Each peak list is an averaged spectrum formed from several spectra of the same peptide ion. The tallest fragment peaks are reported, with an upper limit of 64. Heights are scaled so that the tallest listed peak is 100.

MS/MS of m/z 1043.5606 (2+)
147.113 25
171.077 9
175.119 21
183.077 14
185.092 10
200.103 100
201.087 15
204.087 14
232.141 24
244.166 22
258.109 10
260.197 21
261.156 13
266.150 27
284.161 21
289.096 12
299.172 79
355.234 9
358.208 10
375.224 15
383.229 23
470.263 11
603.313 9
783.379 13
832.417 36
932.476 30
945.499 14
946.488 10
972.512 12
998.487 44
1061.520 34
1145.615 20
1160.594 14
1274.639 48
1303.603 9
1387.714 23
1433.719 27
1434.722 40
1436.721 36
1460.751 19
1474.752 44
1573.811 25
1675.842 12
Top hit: AQVINTNSLSLITQNNIN(+0.98)K, 35% / AQVINTNSLSLITQN(+0.98)NINK, 30% / AQVINTNSLSLITQNN(+0.98)INK, 20%
Too few site-determining ions to place the modification firmly.
From protein: Flagellin (fliC, P04949); Location: 2-20; Taxon: Escherichia coli
Annotated peaks (best match):
147.113 y1
375.224 y3
603.313 y5
832.417 y7
945.499 y8
1145.615 y10
200.103 b2
299.172 b3
183.077 b2-NH3
946.488 y8 M+1

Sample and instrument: The sample was obtained from Escherichia coli. These are HCD spectra.